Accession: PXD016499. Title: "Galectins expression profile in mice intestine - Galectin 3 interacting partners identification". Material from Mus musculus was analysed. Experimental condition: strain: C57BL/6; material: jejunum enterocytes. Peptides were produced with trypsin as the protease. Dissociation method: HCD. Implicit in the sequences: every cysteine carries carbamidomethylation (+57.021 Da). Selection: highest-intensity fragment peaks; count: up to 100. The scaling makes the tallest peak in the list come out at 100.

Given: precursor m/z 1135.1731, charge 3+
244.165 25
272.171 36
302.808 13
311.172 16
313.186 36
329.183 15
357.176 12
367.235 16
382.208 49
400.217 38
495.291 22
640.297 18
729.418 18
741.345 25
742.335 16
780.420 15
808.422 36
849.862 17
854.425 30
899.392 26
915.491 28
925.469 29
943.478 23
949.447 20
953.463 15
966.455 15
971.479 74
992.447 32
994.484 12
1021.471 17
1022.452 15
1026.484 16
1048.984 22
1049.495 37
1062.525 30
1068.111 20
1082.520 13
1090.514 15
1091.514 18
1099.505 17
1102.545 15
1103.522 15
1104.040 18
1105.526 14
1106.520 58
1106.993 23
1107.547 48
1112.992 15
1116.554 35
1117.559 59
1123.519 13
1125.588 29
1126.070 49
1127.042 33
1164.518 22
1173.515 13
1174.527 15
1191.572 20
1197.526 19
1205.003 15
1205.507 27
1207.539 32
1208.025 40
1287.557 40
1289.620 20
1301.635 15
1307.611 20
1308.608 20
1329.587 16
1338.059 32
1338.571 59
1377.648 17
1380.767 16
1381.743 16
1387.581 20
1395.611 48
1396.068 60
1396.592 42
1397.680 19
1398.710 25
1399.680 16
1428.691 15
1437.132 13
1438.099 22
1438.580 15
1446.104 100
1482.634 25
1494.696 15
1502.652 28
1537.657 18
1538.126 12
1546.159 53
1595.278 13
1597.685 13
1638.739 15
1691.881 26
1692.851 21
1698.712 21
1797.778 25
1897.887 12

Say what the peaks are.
{"272.171": "y2", "640.297": "y5", "741.345": "y6", "854.425": "y7", "925.469": "y8", "1062.525": "y9", "1191.572": "y10", "1482.634": "y12", "1597.685": "y13", "1698.712": "y14", "849.862": "y14(2+)", "1797.778": "y15", "899.392": "y15(2+)", "992.447": "y17(2+)", "1048.984": "y18(2+)", "1207.539": "y21(2+)", "1287.557": "y22(2+)", "1338.059": "y23(2+)", "1446.104": "y25(2+)", "1502.652": "y26(2+)", "1546.159": "y27(2+)", "313.186": "b3", "400.217": "b4", "1537.657": "y27-NH3(2+)", "382.208": "b4-H2O", "495.291": "b5-H2O", "311.172": "internal IQS-H2O", "329.183": "internal IQS", "1049.495": "y18(2+) 13C", "1338.571": "y23(2+) 13C"}

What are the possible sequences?
AIQSLTDTCSDDLSVVTDCMEHALTACHPR (0.99)

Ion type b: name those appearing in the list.
b3 and b4.

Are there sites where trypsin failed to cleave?
None present.